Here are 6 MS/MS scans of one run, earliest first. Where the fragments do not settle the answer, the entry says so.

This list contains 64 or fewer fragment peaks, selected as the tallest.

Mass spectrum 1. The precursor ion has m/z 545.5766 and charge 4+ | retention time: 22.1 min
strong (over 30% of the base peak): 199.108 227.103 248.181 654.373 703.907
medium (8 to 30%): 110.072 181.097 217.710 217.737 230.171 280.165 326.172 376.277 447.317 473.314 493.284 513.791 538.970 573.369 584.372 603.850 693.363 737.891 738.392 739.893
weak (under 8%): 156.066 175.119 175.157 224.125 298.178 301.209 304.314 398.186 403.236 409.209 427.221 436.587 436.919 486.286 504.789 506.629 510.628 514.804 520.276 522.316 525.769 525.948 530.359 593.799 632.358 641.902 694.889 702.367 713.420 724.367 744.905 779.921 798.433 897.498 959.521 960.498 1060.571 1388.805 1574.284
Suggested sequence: (+229.16)-AQGPSQVHSLPDK(+229.16)K(+229.16)
Reliability: 90%
Other possibilities: n/a
Molecular formula: C88[13C]12H166N23[15N]3O27 | Precursor mass error: +2.0 ppm
Matched peaks: 110.07 is Imm-H; 230.17 is cleaved tag; 301.21 is b1; 376.28 is y1; 473.31 is y4(2+); 486.29 is b3; 573.37 is y6(2+); 641.90 is y7(2+); 798.43 is b6; 897.50 is b7

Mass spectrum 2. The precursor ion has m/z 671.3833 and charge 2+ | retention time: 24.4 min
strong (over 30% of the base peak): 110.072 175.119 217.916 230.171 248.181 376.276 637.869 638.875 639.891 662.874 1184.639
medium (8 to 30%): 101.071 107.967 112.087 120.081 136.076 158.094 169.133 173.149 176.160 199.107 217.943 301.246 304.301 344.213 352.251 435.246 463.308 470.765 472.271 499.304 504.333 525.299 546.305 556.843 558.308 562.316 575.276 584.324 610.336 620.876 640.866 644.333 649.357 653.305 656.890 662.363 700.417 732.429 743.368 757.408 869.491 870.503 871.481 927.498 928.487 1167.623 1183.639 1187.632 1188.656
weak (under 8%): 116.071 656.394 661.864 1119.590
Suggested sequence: (+229.16)-NQLFHAVQR
Reliability: 99%
Other possibilities: n/a
Molecular formula: C57[13C]4H97N18[15N]O15 | Precursor mass error: +0.3 ppm | Species: Rattus norvegicus
Matched peaks: 101.07 is Imm-Q; 110.07 is Imm-H; 112.09 is Imm-R-17; 120.08 is Imm-F; 158.09 is y1-17; 175.12 is y1; 230.17 is cleaved tag; 344.21 is b1; 435.25 is b5(2+); 470.77 is b6(2+); 472.27 is b2; 584.32 is b8(2+); 610.34 is y5; 662.87 is prec-17(2+); 732.43 is b4; 757.41 is y6; 869.49 is b5; 870.50 is y7

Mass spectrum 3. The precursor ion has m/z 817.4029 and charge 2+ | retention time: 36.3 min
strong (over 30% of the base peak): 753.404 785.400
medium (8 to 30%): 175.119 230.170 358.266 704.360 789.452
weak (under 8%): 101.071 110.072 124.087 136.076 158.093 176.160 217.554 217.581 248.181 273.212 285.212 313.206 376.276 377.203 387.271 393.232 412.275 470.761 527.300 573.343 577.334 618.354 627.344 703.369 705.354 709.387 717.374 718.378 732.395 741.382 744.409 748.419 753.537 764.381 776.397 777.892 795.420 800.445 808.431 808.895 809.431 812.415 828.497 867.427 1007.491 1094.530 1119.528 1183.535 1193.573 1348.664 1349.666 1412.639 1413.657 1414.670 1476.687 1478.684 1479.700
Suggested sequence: (+229.16)-M(+15.99)VSGM(+15.99)YMGELVR
Reliability: 80%
Other possibilities: (+229.16)-M(+15.99)VSGMYM(+15.99)GELVR [10%]
Species: Rattus norvegicus
Matched peaks under the best match: 136.08 is Imm-Y; 158.09 is y1-17; 175.12 is y1; 230.17 is cleaved tag; 377.20 is b1; 387.27 is y3; 412.28 is b2-64; 573.34 is y5; 703.37 is b5-64; 785.40 is prec-64(2+); 808.90 is prec-17(2+); 867.43 is y7; 1007.49 is y9-64; 1094.53 is y10-64; 1183.54 is b9-64

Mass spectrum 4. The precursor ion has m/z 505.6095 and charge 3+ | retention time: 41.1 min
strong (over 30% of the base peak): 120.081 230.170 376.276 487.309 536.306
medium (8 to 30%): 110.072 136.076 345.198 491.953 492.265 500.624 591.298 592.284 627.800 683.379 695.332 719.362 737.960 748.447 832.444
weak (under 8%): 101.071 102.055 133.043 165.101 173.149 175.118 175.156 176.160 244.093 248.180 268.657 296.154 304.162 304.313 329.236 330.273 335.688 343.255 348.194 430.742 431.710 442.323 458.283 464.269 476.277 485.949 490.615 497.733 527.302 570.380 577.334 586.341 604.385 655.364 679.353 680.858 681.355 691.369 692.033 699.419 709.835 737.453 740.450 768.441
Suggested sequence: (+229.16)-M(+15.99)VDQLFC(+57.02)K(+229.16)
Reliability: 99%
Other possibilities: n/a
Molecular formula: C61[13C]8H113N13[15N]2O18S2 | Precursor mass error: +1.9 ppm | Species: Rattus norvegicus
Matched peaks: 101.07 is Imm-Q; 120.08 is Imm-F; 133.04 is Imm-C(cam); 230.17 is cleaved tag; 268.66 is y2(2+); 376.28 is y1; 476.28 is b2; 527.30 is b3-64; 536.31 is y2; 591.30 is b3; 655.36 is b4-64; 683.38 is y3; 691.37 is a4; 719.36 is b4; 768.44 is b5-64; 832.44 is b5

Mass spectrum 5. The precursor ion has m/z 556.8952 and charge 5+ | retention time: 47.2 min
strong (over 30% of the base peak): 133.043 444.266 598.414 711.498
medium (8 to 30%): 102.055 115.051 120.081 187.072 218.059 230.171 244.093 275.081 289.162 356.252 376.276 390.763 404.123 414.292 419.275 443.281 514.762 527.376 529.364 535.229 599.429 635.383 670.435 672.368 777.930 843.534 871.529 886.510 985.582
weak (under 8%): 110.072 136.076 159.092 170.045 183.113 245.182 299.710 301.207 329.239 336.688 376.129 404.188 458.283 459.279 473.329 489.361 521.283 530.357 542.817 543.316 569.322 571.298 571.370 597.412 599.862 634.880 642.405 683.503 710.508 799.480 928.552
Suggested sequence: (+229.16)-AFQHWEIIQEDILDHGNEK(+229.16)
Reliability: 90%
Other possibilities: n/a
Molecular formula: C120[13C]8H192N30[15N]2O37 | Precursor mass error: +2.2 ppm | Species: Rattus norvegicus
Matched peaks: 102.06 is Imm-E; 110.07 is Imm-H; 120.08 is Imm-F; 159.09 is Imm-W; 230.17 is cleaved tag; 301.21 is b1; 376.28 is y1; 514.76 is b6(2+); 521.28 is y7(2+); 571.30 is b7(2+)

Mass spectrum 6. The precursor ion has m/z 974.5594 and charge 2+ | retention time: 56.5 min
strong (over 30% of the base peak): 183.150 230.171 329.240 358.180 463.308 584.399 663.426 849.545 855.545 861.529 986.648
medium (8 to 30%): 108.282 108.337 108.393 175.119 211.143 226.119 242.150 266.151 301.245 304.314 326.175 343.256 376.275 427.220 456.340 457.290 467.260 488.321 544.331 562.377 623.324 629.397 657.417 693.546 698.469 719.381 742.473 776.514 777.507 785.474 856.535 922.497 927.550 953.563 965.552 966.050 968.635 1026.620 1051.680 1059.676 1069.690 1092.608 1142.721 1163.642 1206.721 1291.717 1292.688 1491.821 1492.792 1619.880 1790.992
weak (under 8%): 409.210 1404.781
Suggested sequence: (+229.16)-VQSLQAAVGTFESILR
Reliability: 99%
Other possibilities: n/a
Molecular formula: C84[13C]4H147N22[15N]O26 | Precursor mass error: +2.6 ppm | Species: Rattus norvegicus
Matched peaks: 175.12 is y1; 230.17 is cleaved tag; 242.15 is int AAV; 301.25 is a1; 329.24 is b1; 488.32 is y4; 544.33 is b3; 657.42 is b4; 785.47 is b5; 922.50 is y8; 927.55 is b7; 965.55 is prec-18(2+); 966.05 is prec-17(2+); 1026.62 is b8; 1092.61 is y10; 1163.64 is y11; 1291.72 is y12; 1404.78 is y13; 1491.82 is y14; 1619.88 is y15
Another precursor seems to contribute: (+229.16)-LLQPPAPIM(+15.99)PLDTNWPLLTVSK(+229.16), charge 3, m/z 973.57; its peaks: 376.28 is y1; 456.34 is b2; 463.31 is y2; 562.38 is y3; 584.40 is b3; 663.43 is y4; 776.51 is y5; 849.55 is b6; 986.65 is y7; 1059.68 is b8; 1206.72 is b9

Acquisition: Sample species: Rattus norvegicus. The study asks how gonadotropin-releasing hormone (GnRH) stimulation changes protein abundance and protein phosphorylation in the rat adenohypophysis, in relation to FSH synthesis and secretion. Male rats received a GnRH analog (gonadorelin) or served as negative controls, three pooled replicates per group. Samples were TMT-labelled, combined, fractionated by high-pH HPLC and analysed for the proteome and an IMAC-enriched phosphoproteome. Digestion: trypsin. Fragmentation: HCD; instrument: Q Exactive HF.